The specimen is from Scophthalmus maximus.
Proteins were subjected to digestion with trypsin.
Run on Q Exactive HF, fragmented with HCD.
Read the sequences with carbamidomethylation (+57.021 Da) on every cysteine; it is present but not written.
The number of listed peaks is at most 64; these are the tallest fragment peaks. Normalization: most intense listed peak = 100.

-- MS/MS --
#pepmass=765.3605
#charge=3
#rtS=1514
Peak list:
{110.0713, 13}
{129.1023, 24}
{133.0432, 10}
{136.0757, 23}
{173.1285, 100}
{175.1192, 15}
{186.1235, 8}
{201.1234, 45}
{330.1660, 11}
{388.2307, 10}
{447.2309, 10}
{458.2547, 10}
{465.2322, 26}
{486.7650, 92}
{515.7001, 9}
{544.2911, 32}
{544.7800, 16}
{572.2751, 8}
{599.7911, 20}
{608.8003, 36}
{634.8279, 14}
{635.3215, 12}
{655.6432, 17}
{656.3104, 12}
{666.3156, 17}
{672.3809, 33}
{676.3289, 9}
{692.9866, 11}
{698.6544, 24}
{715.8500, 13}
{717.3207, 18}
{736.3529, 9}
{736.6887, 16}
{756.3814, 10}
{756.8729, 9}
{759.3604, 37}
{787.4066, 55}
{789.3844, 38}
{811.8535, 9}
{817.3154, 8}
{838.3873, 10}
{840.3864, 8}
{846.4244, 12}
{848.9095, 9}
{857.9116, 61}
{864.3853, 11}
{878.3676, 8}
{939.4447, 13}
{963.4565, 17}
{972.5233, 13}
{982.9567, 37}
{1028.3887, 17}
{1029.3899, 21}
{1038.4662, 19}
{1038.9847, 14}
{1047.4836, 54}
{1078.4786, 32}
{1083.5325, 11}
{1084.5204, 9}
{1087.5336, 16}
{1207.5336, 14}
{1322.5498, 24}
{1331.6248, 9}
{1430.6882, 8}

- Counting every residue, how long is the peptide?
  Length: 20 residues.

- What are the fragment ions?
  175.12 y1 | 388.23 y3 | 672.38 y6 | 787.41 y7 | 458.25 y8^2 | 972.52 y9 | 486.77 y9^2 | 608.80 y11^2 | 1331.62 y12 | 666.32 y12^2 | 1430.69 y13 | 715.85 y13^2 | 789.38 y14^2 | 857.91 y15^2 | 939.44 y16^2 | 982.96 y17^2 | 655.64 y17^3 | 1047.48 y18^2 | 698.65 y18^3 | 736.35 y19^3 | 201.12 b2 | 330.17 b3 | 717.32 b6 | 864.39 b7 | 963.46 b8 | 1078.48 b9 | 1207.53 b10 | 1322.55 b11 | 811.85 b14^2 | 599.79 y11-H2O^2 | 848.91 y15-H2O^2 | 1038.47 y18-H2O^2 | 173.13 a2 | 759.36 p-H2O^3 | 186.12 int GK | 110.07 H immonium | 136.08 Y immonium | 736.69 y19^3+i

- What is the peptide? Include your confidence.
  SLESYHFVDEN[+0.9840]GKDQGVNVR, confident, 99%